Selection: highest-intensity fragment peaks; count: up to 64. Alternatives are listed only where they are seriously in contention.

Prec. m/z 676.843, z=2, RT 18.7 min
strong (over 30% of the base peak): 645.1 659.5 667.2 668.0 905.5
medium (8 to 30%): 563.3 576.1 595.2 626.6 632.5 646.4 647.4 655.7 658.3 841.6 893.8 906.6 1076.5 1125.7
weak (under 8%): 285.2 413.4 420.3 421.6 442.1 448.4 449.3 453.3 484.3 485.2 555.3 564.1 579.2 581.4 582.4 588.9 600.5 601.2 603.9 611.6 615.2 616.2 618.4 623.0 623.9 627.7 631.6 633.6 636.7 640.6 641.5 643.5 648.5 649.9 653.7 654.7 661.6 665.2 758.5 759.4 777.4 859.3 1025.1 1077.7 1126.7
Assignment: VQGYPGRFPM(+15.99)GK
Estimated probability: 98%
Competing matches: none found
Molecular formula: C61H93N17O16S; Intensity explained: 26%; Backbone bonds with an ion: 4 of 11; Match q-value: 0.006
Peaks accounted for: [(285.2, "b3"), (420.3, "a4"), (563.3, "y10++"), (595.2, "y5"), (668.0, "precursor-H2O++"), (758.5, "b7"), (759.4, "b7 13C"), (905.5, "y8"), (906.6, "y8 13C"), (1125.7, "y10"), (1126.7, "y10 13C")]

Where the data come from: The digesting enzyme was trypsin. MS instrument: LTQ Orbitrap Elite | fragmentation: CID. MS2 resolution: low (0.5 m/z tolerance).